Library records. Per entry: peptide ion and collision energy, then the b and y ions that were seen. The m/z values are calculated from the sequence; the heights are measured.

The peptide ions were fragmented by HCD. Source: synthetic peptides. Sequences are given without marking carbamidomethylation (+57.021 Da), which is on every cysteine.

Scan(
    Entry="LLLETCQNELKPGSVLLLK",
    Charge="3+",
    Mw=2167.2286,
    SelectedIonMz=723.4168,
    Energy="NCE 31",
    mass_to_charge=[147.113, 227.175, 260.197, 340.259, 373.281, 413.773, 469.302, 477.821, 486.365, 570.350, 585.433, 655.906, 672.465, 719.935, 729.487, 799.950, 826.540, 850.474, 898.485, 914.995, 954.635, 971.538, 1028.080, 1067.719, 1101.525, 1196.761, 1214.609, 1310.804, 1438.863, 1598.893, 1682.878],
    int=[155, 999, 216, 99, 119, 60, 42, 33, 66, 6, 20, 38, 11, 61, 31, 179, 726, 504, 14, 436, 146, 612, 69, 92, 22, 44, 16, 47, 20, 8, 19],
    label=["y1", "b2", "y2", "b3", "y3", "y8^2+", "b4", "y9^2+", "y4", "b5", "y5", "y12^2+", "y6", "y13^2+", "y7", "y14^2+", "y8", "y15^2+", "b16^2+", "y16^2+", "y9", "y17^2+", "y18^2+", "y10", "b9", "y11", "b10", "y12", "y13", "y14", "b15"]
)

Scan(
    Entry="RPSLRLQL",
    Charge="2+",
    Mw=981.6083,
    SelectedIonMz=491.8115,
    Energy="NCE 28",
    mass_to_charge=[132.102, 254.161, 260.160, 305.693, 362.235, 413.761, 426.264, 454.277, 729.462, 826.515],
    int=[154, 40, 46, 122, 78, 217, 317, 82, 81, 999],
    label=["y1", "b2", "y2", "b5^2+", "b6^2+", "y7^2+", "b7^2+", "b4", "y6", "y7"]
)

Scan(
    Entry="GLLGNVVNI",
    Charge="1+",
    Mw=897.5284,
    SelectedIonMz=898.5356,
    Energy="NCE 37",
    mass_to_charge=[171.113, 246.145, 284.197, 341.218, 345.213, 455.261, 554.330, 653.398],
    int=[999, 465, 495, 266, 83, 234, 620, 101],
    label=["b2", "y2", "b3", "b4", "y3", "b5", "b6", "b7"]
)

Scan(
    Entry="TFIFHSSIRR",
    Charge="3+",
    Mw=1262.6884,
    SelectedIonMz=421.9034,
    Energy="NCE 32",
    mass_to_charge=[175.119, 249.123, 266.172, 309.688, 331.220, 362.207, 378.217, 444.304, 451.751, 508.293, 531.336, 545.296, 581.828, 618.368, 755.427, 902.495],
    int=[299, 219, 3, 56, 9, 11, 431, 6, 849, 999, 38, 4, 198, 137, 39, 8],
    label=["y1", "b2", "y4^2+", "y5^2+", "y2", "b3", "y6^2+", "y3", "y7^2+", "y8^2+", "y4", "b9^2+", "y9^2+", "y5", "y6", "y7"]
)

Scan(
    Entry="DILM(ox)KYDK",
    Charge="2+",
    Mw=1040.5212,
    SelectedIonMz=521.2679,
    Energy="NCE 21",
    mass_to_charge=[147.113, 229.118, 262.140, 342.202, 407.212, 425.203, 463.754, 553.298, 617.333, 700.333, 780.396, 813.417, 895.423],
    int=[310, 637, 119, 152, 867, 148, 717, 162, 59, 377, 102, 999, 372],
    label=["y1", "b2", "y2", "b3", "y6^2+", "y3", "y7^2+", "y4", "b5", "y5", "b6", "y6", "b7"]
)

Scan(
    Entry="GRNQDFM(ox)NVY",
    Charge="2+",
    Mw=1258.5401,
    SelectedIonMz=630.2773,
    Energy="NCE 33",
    mass_to_charge=[182.081, 281.150, 286.133, 328.173, 359.667, 395.193, 433.185, 456.231, 490.206, 539.740, 542.228, 571.258, 689.296, 718.327, 865.362, 932.382, 979.405, 1078.474],
    int=[357, 141, 38, 79, 185, 19, 377, 200, 180, 248, 8, 999, 10, 849, 734, 11, 864, 74],
    label=["y1", "y2", "b5^2+", "b3", "b6^2+", "y3", "b7^2+", "b4", "b8^2+", "b9^2+", "y4", "b5", "y5", "b6", "b7", "y7", "b8", "b9"]
)